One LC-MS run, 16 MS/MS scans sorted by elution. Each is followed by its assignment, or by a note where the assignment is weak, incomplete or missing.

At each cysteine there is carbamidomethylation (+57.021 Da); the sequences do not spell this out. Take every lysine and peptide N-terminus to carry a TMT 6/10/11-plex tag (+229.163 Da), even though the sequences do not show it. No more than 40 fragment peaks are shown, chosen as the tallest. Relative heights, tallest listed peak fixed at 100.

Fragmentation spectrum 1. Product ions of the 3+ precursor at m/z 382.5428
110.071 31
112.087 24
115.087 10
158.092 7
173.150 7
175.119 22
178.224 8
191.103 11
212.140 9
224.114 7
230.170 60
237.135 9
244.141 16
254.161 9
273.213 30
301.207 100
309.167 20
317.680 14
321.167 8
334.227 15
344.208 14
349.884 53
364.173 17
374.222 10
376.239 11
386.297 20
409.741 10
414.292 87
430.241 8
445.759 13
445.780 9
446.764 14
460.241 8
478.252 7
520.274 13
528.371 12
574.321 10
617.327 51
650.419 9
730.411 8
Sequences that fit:
  ALPRHS[Phospho]R, probability 90%
Calculated monoisotopic mass: 1144.6069 Da
Protein's organism: Mus musculus
Neutral mass: 1144.607 Da
Matched peaks: 110.071 imm. H | 112.087 imm. R-NH3 | 158.092 y1-NH3 | 175.119 y1 | 191.103 y3-H3PO4²⁺ | 230.170 tag ion | 244.141 y2-H3PO4 | 254.161 PR internal | 273.213 a1 | 301.207 b1 | 317.680 y5-H3PO4²⁺ | 334.227 b4²⁺ | 349.884 p-H3PO4³⁺ | 374.222 y6-H3PO4²⁺ | 386.297 a2 | 414.292 b2 | 650.419 b4-NH3

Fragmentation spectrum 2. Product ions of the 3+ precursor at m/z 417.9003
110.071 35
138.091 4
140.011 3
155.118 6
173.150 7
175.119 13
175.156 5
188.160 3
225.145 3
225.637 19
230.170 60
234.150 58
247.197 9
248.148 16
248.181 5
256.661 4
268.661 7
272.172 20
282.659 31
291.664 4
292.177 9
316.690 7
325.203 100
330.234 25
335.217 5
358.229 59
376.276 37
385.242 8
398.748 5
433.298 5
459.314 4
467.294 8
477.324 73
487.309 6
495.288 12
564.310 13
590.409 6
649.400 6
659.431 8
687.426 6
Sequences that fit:
  GAS[Phospho]HTLK, probability 35%
Neutral mass: 1250.679 Da
Matched peaks: 110.071 imm. H | 230.170 tag ion | 282.659 b4-H3PO4²⁺ | 330.234 a2 | 358.229 b2 | 376.276 y1 | 385.242 p-H3PO4³⁺ | 398.748 y5-H3PO4²⁺ | 564.310 b4-H3PO4 | 590.409 y3

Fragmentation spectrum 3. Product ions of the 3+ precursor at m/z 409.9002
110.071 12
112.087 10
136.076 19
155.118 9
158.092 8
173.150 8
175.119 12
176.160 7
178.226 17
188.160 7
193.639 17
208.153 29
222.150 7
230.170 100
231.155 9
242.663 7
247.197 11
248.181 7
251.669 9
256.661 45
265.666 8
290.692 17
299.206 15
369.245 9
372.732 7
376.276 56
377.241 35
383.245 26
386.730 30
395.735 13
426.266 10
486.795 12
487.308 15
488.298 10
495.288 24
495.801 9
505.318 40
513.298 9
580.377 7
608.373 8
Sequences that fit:
  RGRPGADGGR, probability 40%
Neutral mass: 1226.679 Da
Matched peaks: 112.087 imm. R-NH3 | 158.092 y1-NH3 | 175.119 y1 | 193.639 b1²⁺ | 222.150 b2²⁺ | 230.170 tag ion | 377.241 b5²⁺ | 426.266 b2-NH3

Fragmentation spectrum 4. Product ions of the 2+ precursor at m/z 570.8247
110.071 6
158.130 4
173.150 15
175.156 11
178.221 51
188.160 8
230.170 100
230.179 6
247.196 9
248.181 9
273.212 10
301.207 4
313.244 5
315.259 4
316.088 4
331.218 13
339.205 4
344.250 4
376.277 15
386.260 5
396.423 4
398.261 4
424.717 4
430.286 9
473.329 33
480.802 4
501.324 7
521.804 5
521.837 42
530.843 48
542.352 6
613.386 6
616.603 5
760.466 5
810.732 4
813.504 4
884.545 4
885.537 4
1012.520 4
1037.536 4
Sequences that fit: none found
Neutral mass: 1139.635 Da

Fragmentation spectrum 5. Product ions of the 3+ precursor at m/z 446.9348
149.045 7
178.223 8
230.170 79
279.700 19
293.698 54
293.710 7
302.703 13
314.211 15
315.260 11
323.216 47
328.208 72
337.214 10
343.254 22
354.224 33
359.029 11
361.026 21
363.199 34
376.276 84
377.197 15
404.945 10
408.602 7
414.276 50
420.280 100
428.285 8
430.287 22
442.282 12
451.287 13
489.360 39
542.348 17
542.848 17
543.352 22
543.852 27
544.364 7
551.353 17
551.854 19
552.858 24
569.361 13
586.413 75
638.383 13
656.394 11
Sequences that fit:
  LSRS[Phospho]PLK, probability 98%
Calculated monoisotopic mass: 1337.7838 Da
Neutral mass: 1337.783 Da
Matched peaks: 230.170 tag ion | 293.698 b3²⁺ | 293.710 y3²⁺ | 315.260 a1 | 328.208 b4-H3PO4²⁺ | 343.254 b1 | 376.276 y1 | 377.197 b4²⁺ | 414.276 p-H3PO4³⁺ | 430.287 b2 | 489.360 y2 | 569.361 b3-NH3 | 586.413 y3

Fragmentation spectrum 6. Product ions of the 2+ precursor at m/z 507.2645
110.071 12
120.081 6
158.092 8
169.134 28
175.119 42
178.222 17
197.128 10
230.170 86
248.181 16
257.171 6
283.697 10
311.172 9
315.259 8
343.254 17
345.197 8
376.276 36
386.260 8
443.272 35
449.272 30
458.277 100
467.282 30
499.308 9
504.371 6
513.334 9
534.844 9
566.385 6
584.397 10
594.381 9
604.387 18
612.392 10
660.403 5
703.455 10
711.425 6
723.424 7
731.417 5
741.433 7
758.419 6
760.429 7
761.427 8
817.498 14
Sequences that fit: no reliable match
Neutral mass: 1012.514 Da

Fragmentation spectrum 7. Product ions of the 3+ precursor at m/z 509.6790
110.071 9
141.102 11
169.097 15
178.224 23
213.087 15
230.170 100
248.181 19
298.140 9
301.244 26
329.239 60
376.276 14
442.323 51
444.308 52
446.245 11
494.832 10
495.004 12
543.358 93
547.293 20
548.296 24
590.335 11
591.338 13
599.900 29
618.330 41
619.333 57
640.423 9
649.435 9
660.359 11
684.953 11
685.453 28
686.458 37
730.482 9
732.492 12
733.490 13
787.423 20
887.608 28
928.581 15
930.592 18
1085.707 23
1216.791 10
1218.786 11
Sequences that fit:
  VIPTPGKK, probability 85%
Calculated monoisotopic mass: 1526.0164 Da
Protein's organism: Mus musculus
Neutral mass: 1526.015 Da
Matched peaks: 230.170 tag ion | 301.244 a1 | 329.239 b1 | 376.276 y1 | 442.323 b2 | 444.308 y4²⁺ | 494.832 y5²⁺ | 543.358 y6²⁺ | 599.900 y7²⁺ | 640.423 b4 | 887.608 y4 | 1085.707 y6

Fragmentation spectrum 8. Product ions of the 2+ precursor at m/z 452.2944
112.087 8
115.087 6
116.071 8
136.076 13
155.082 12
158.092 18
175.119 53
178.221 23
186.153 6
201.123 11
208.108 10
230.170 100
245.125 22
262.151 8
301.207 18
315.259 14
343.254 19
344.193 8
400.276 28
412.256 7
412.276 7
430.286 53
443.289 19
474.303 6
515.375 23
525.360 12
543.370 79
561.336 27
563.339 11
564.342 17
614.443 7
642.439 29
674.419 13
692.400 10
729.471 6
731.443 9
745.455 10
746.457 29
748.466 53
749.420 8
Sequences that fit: none found
Neutral mass: 902.574 Da

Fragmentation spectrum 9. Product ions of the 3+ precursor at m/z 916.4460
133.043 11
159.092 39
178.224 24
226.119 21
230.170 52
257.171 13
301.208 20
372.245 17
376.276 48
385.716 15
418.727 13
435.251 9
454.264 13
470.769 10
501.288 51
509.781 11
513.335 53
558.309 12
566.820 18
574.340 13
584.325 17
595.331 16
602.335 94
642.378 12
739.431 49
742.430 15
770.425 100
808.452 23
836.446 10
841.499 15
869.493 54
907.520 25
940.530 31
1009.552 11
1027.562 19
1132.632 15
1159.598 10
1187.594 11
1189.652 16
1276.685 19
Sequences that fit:
  AAETPAVASCWSGPQVS[Phospho]PEHK, probability 99%
Calculated monoisotopic mass: 2746.3192 Da
Protein's organism: Mus musculus
Neutral mass: 2746.316 Da
Matched peaks: 133.043 imm. C(cam) | 159.092 imm. W | 226.119 PQ internal | 230.170 tag ion | 257.171 y2²⁺ | 301.208 b1 | 372.245 b2 | 376.276 y1 | 454.264 y6-H3PO4²⁺ | 501.288 b3 | 513.335 y2 | 566.820 y8-H3PO4²⁺ | 574.340 a4 | 584.325 b4-H2O | 595.331 y9-H3PO4²⁺ | 602.335 b4 | 642.378 y3 | 739.431 y4 | 742.430 a6 | 770.425 b6 | 808.452 y5-H3PO4 | 841.499 a7 | 869.493 b7 | 907.520 y6-H3PO4 | 940.530 b8 | 1009.552 b9-H2O | 1027.562 b9 | 1132.632 y8-H3PO4 | 1159.598 a10 | 1187.594 b10 | 1189.652 y9-H3PO4 | 1276.685 y10-H3PO4

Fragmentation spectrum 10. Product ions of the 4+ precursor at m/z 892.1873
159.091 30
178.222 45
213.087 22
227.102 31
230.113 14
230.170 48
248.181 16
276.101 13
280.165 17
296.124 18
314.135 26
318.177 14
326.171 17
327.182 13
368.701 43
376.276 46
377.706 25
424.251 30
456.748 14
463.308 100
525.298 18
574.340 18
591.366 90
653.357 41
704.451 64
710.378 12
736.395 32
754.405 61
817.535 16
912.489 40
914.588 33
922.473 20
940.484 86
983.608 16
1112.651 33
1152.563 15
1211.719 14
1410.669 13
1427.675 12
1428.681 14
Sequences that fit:
  GHTQTWPDTSSPEVM[Oxidation]QTQVES[Phospho]PLLQSK, probability 99%
Calculated monoisotopic mass: 3564.7213 Da
Protein's organism: Mus musculus
Neutral mass: 3564.720 Da
Matched peaks: 159.091 imm. W | 213.087 PD internal | 227.102 PE internal | 230.113 TQ internal | 230.170 tag ion | 276.101 M[Oxidation]Q internal | 296.124 PDT-H2O internal | 314.135 PDT internal | 318.177 b4-H2O²⁺ | 326.171 PEV internal | 327.182 b4²⁺ | 368.701 b5-H2O²⁺ | 376.276 y1 | 377.706 b5²⁺ | 424.251 b2 | 463.308 y2 | 525.298 b3 | 574.340 y3-NH3 | 591.366 y3 | 653.357 b4 | 704.451 y4 | 710.378 y10-H2O²⁺ | 736.395 b5-H2O | 754.405 b5 | 817.535 y5 | 912.489 a6 | 914.588 y6 | 922.473 b6-H2O | 940.484 b6 | 983.608 y7-H3PO4 | 1112.651 y8-H3PO4 | 1152.563 b8 | 1211.719 y9-H3PO4 | 1427.675 b11 | 1428.681 b11 13C

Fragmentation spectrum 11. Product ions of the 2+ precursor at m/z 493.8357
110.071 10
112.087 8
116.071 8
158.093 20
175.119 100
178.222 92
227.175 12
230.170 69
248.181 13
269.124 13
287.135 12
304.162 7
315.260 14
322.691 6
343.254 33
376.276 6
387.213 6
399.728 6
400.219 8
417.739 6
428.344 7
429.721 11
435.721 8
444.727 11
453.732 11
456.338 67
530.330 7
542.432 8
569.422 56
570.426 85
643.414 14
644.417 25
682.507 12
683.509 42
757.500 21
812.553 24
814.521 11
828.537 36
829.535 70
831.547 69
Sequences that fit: no peptide assigned
Neutral mass: 985.657 Da

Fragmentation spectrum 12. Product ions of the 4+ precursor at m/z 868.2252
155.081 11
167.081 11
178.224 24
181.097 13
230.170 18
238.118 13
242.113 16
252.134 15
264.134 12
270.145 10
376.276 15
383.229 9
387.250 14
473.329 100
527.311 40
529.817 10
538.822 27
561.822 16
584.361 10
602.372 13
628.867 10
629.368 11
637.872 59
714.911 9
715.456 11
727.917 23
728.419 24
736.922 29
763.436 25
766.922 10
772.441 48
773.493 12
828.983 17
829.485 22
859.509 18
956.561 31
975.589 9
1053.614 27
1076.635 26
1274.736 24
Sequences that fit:
  KADTTTPTPTAILAPGSPAS[Phospho]PPGSLEPK, probability 70%
  KADTTTPTPTAILAPGS[Phospho]PASPPGSLEPK, probability 30%
The doubt is over which residue is modified.
Protein's organism: Mus musculus
Neutral mass: 3468.872 Da
Matched peaks under the best match: 155.081 PG internal | 230.170 tag ion | 242.113 PGS internal | 252.134 PPG internal | 270.145 PTA internal | 376.276 y1 | 383.229 PTAI internal | 387.250 b3²⁺ | 473.329 y2 | 527.311 y8²⁺ | 529.817 b6-H2O²⁺ | 538.822 b6²⁺ | 561.822 y9-H3PO4²⁺ | 584.361 y3-H2O | 602.372 y3 | 628.867 b8-H2O²⁺ | 629.368 b8-H2O²⁺ 13C | 637.872 b8²⁺ | 715.456 y4 | 727.917 b10-H2O²⁺ | 728.419 b10-H2O²⁺ 13C | 736.922 b10²⁺ | 763.436 b11-H2O²⁺ | 772.441 b11²⁺ | 773.493 b3 | 828.983 b12²⁺ | 829.485 b12²⁺ 13C | 859.509 y6 | 956.561 y7 | 975.589 b5 | 1053.614 y8 | 1076.635 b6 | 1274.736 b8

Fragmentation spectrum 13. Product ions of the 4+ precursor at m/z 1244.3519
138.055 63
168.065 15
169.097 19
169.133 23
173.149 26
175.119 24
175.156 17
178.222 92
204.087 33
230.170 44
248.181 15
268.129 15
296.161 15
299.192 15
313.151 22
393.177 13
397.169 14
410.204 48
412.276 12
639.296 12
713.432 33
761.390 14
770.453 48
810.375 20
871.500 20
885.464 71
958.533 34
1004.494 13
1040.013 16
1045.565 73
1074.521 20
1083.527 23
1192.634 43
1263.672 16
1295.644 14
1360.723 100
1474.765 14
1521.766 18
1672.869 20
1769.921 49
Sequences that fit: unidentified
Neutral mass: 4973.378 Da

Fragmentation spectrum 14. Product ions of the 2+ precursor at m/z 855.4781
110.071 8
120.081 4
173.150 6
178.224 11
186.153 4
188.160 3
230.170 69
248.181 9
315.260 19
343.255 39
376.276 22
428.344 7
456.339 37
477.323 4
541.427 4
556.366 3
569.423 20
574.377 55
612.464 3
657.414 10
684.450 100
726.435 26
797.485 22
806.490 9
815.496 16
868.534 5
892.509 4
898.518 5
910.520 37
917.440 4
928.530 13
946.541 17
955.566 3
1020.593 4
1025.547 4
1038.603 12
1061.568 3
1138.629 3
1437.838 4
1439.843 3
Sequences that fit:
  LLLDPSST[Phospho]PTK, probability 99%
Calculated monoisotopic mass: 1708.9418 Da
Protein's organism: Mus musculus
Neutral mass: 1708.942 Da
Matched peaks: 230.170 tag ion | 315.260 a1 | 343.255 b1 | 376.276 y1 | 428.344 a2 | 456.339 b2 | 477.323 y2 | 541.427 a3 | 556.366 y3-H2O | 569.423 b3 | 574.377 y3 | 657.414 y4-H3PO4 | 684.450 b4 | 806.490 p-H3PO4²⁺ | 868.534 b6 | 928.530 y7-H3PO4 | 955.566 b7 | 1038.603 b8-H3PO4

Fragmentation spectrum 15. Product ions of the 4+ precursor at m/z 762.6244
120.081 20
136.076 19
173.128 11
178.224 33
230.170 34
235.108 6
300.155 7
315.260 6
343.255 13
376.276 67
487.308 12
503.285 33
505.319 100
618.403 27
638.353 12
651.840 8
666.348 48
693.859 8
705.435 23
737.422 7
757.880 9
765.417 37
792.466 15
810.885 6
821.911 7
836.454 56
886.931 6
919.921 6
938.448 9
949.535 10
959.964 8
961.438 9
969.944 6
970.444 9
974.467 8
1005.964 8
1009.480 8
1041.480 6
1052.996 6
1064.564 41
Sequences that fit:
  THQEDIDASNIIDDDVSSGSTIEK, probability 30%
Neutral mass: 3046.468 Da
Matched peaks: 230.170 tag ion | 300.155 IDA internal | 376.276 y1 | 487.308 y2-H2O | 505.319 y2 | 618.403 y3 | 1005.964 b16²⁺

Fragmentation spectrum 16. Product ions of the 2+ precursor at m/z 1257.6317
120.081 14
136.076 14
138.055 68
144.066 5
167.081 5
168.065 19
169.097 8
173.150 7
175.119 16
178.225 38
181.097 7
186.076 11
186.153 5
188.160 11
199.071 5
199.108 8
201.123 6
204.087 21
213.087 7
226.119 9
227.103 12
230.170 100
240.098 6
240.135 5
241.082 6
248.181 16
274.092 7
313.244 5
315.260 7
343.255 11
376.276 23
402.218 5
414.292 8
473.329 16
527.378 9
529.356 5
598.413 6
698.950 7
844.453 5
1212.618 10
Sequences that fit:
  LAGQPVT[Phospho]APRQTTS[Phospho]M[Oxidation]PPK, probability 15%
  LAGQPVT[Phospho]APRQTT[Phospho]SM[Oxidation]PPK, probability 10%
  LAGQPVTAPRQT[Phospho]TS[Phospho]M[Oxidation]PPK, probability 10%
  LAGQPVTAPRQTT[Phospho]S[Phospho]M[Oxidation]PPK, probability 10%
The doubt is over which residue is modified.
Neutral mass: 2513.249 Da
Matched peaks under the best match: 230.170 tag ion | 315.260 a1 | 343.255 b1 | 376.276 y1 | 414.292 b2 | 473.329 y2

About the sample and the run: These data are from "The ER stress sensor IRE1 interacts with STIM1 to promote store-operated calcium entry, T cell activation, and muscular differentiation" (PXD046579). Taxonomy: Mus musculus. Lysis, trypsin digestion, TMT labelling, pooling, Fe-NTA phosphopeptide enrichment; nanoLC C18 180 min gradient on Orbitrap Fusion Lumos, DDA with HCD MS2 in Orbitrap. The peptides result from digestion with trypsin. Recorded with HCD fragmentation (instrument: Orbitrap Fusion Lumos).